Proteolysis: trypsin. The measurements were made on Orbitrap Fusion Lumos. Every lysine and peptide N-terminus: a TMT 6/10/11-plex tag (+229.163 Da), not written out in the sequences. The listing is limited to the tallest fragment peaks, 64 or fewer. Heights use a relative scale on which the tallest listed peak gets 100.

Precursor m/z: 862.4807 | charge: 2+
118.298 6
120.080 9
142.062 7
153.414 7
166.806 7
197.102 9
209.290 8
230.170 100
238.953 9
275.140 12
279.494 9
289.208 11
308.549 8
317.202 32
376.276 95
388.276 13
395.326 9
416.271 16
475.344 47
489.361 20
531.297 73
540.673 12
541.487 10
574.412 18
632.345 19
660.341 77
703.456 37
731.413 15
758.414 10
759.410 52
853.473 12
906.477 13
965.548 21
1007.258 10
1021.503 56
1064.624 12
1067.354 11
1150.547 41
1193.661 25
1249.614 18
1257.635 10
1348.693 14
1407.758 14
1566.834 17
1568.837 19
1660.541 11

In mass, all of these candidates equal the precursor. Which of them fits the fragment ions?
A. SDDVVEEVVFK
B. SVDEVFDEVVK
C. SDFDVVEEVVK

SVDEVFDEVVK (B). Looking at matched b and y ions, we get 4 for A, 18 for B and 10 for C.

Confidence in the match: 99%
Ions assigned: 120.080 = immonium F, 230.170 = whole tag, 289.208 = a1, 317.202 = b1, 376.276 = y1, 388.276 = a2, 416.271 = b2, 475.344 = y2, 531.297 = b3, 574.412 = y3, 632.345 = a4, 660.341 = b4, 703.456 = y4, 731.413 = a5, 759.410 = b5, 853.473 = parent-H2O++, 906.477 = b6, 965.548 = y6, 1021.503 = b7, 1064.624 = y7, 1150.547 = b8, 1193.661 = y8, 1249.614 = b9, 1348.693 = b10, 1407.758 = y10